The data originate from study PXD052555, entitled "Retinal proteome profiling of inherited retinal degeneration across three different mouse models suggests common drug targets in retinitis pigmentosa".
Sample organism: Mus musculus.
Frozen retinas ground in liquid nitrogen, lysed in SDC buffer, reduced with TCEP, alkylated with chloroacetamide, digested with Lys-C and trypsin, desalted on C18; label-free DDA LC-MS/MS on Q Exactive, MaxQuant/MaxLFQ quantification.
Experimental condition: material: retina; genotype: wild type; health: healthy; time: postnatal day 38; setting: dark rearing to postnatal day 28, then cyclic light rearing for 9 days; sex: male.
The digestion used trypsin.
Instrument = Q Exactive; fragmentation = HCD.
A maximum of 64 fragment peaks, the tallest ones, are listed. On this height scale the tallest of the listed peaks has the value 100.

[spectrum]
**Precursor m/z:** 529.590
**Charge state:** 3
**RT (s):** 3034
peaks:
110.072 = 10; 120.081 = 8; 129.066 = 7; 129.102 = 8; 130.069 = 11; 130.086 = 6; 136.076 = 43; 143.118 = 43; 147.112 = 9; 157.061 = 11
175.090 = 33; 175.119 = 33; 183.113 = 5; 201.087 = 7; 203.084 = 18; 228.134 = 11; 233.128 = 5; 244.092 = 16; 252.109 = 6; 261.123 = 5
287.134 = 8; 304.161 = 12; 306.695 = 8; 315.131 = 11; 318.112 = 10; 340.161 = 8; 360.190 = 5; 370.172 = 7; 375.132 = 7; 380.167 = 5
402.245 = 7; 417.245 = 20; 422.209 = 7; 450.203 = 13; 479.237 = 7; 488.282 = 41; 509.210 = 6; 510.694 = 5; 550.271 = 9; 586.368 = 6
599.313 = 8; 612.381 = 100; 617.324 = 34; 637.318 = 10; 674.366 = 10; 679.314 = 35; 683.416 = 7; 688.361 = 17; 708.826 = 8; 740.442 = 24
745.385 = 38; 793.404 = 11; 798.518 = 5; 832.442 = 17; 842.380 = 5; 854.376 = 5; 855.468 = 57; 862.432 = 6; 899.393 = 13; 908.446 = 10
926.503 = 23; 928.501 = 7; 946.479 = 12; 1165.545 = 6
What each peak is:
143.12 a1
136.08 Imm-Y
488.28 y4
745.39 y7
679.31 b7
617.32 y5
175.12 y1
417.25 y3
688.36 y6
450.20 b9 2+
899.39 b9
304.16 y2
228.13 b2
110.07 Imm-H
908.45 y8
550.27 b6
599.31 y5-H2O
287.13 y2-NH3
340.16 b7 2+
708.83 y14 2+
479.24 b5
201.09 internal-AE
422.21 b4
129.07 internal-GA
1165.55 y11
252.11 internal-GGH
842.38 b8
Candidate sequences:
- (cam)-IGGHGAEYGAEALER 0.50
- IGGH(cam)GAEYGAEALER 0.15
- another sequence or form 0.35
The doubt is over which residue is modified.
Measured neutral mass: 1585.748 Da